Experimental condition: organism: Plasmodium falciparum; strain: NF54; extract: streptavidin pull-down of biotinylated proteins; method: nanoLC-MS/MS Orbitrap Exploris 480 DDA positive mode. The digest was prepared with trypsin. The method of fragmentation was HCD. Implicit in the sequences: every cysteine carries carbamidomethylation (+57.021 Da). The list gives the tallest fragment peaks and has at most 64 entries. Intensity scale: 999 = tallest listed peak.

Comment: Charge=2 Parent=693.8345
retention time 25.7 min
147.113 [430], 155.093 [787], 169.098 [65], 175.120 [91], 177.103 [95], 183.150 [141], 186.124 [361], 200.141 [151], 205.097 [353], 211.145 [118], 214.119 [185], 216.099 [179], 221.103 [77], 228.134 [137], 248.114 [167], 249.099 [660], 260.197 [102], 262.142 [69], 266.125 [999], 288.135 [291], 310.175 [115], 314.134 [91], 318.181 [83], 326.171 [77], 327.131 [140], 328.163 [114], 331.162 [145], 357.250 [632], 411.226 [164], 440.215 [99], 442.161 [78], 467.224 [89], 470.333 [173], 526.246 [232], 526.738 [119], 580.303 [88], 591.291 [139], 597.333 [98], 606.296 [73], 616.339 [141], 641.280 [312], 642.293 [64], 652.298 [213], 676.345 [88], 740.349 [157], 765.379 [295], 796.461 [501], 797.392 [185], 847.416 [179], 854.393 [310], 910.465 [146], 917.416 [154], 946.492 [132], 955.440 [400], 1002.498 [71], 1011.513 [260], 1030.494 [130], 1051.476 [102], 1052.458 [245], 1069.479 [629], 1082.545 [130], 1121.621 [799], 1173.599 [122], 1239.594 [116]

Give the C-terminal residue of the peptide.
K = lysine.

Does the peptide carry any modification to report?
Nope.

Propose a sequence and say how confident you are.
FGINTNVDDTYK, near certain

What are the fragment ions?
m/z 147.113: y1
m/z 310.175: y2
m/z 411.226: y3
m/z 526.246: y4
m/z 641.280: y5
m/z 740.349: y6
m/z 854.393: y7
m/z 955.440: y8
m/z 1069.479: y9
m/z 1239.594: y11
m/z 205.097: b2
m/z 318.181: b3
m/z 1051.476: y9-H2O
m/z 1052.458: y9-NH3
m/z 526.738: y9-NH3++
m/z 177.103: a2
Looks chimeric with: HQPIDPNDIPLK [z=2] - y2 260.197, b2 266.125, y3 357.250, y4 470.333, b5 591.291, y7 796.461, b8 917.416, b9 1030.494, y10 1121.621